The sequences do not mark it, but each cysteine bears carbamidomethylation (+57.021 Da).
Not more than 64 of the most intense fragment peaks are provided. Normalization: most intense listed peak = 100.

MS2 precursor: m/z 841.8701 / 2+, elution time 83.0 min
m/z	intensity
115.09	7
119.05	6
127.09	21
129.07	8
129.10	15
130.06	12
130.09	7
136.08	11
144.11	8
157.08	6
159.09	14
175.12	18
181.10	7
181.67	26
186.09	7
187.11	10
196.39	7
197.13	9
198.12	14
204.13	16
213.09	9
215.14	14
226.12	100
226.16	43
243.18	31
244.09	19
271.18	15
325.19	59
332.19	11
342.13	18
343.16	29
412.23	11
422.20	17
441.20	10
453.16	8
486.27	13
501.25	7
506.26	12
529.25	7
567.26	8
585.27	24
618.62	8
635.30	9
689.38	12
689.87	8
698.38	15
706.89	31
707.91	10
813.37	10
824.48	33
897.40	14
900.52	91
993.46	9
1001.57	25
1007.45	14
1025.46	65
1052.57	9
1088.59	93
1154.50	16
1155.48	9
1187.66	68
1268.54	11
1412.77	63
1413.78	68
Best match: VDQWEPDEVYW(diox)GK
Confidence: 90%
Monoisotopic mass: 1681.7260 Da | Bonds covered: 7 of 12 | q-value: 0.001 | Taxon: Mycobacterium tuberculosis | Residues the ladder does not order: V1-Q3, P6-D7, E8-V9, G12-K13
Peak annotations:
y1-H2O+: 129.10
y1-NH3+: 130.09
immonium Y: 136.08
immonium W: 159.09
a2+: 187.11
y2+: 204.13
b3+: 343.16
y3+: 422.20
y4+: 585.27
y6+: 813.37
y8-H2O+: 1007.45
y8+: 1025.46
y9+: 1154.50

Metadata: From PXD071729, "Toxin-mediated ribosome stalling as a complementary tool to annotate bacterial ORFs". Organism of origin: Mycobacterium tuberculosis H37Rv. Proteins were subjected to digestion with trypsin. Acquisition instrument: Orbitrap Eclipse.